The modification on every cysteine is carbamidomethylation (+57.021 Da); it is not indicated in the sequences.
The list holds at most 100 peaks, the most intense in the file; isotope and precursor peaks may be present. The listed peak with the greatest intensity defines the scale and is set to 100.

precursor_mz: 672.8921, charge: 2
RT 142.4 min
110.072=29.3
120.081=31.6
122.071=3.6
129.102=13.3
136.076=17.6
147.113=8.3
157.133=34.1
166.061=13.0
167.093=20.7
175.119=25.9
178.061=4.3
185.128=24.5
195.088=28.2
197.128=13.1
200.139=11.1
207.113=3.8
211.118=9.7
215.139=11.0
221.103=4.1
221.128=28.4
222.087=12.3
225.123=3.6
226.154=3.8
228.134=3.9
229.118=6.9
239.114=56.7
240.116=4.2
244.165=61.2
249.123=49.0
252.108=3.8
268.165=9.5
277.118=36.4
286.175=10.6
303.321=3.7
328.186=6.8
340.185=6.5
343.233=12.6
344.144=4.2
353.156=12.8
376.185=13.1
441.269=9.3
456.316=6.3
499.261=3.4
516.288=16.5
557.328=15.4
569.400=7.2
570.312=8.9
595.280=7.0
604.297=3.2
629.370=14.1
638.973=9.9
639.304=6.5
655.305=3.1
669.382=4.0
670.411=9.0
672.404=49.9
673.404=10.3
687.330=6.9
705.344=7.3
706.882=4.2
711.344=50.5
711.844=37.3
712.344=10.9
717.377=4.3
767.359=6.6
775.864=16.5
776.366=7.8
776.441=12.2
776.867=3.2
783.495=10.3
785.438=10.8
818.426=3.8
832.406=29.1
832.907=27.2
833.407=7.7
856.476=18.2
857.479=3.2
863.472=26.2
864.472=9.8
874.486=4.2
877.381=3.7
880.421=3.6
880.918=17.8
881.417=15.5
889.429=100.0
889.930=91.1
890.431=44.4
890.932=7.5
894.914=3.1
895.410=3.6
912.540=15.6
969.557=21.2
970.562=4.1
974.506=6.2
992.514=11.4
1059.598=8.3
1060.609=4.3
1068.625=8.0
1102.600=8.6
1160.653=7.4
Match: ALTFEDVLLVPK
Estimated confidence: confident, 99%
Runners-up: nothing close
Chemical formula: C64H105N13O18; Theoretical neutral mass: 1343.7701 Da; Precursor mass error: -0.3 ppm; Protein: Inosine-5'-monophosphate dehydrogenase (guaB, B9L902); Order not shown by the fragments: A1-L2, D6-V7
Fragment ions: immonium F at 120.081, y1-H2O at 129.102, y1 at 147.113, a2 at 157.133, b2 at 185.128, y2-H2O at 226.154, y2 at 244.165, b3-H2O at 268.165, b3 at 286.175, y3 at 343.233, y4 at 456.316, y5 at 569.400, y7 at 783.495, y8 at 912.540, y9 at 1059.598, y9 iso1 at 1060.609, y10 at 1160.653

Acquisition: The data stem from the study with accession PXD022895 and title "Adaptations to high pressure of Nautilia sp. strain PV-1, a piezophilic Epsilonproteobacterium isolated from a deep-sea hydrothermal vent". Biological source: Nautilia sp. PV-1. The sample: strain: PV-1; material: cells; genome: NZ_CP026530. Enzyme: trypsin. The mass spectrometer used for acquisition was Q Exactive HF.